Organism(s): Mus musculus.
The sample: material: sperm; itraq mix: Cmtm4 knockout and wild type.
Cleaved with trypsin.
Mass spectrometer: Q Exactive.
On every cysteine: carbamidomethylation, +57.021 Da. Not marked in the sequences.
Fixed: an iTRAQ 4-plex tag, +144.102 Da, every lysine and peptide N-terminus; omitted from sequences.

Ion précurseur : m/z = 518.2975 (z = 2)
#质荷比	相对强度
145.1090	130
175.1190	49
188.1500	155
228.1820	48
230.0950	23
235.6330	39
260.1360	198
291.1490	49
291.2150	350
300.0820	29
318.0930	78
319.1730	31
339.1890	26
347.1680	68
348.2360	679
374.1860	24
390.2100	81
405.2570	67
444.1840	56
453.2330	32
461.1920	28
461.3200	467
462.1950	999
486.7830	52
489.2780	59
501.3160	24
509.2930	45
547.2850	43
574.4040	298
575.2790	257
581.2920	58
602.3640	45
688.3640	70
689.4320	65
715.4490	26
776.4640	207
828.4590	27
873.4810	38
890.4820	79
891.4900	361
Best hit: DSDILGK
Confidence: very strong, 99%
Share of listed intensity explained: 73%; Order taken from the database: none
Fragment annotation: cleaved tag 145.1090; b1 260.1360; y1 291.2150; a2 319.1730; b2 347.1680; y2 348.2360; b3-H2O 444.1840; y3 461.3200; b3 462.1950; precursor-H2O++ 509.2930; a4 547.2850; y4 574.4040; b4 575.2790; b5 688.3640; y5 689.4320; y6 776.4640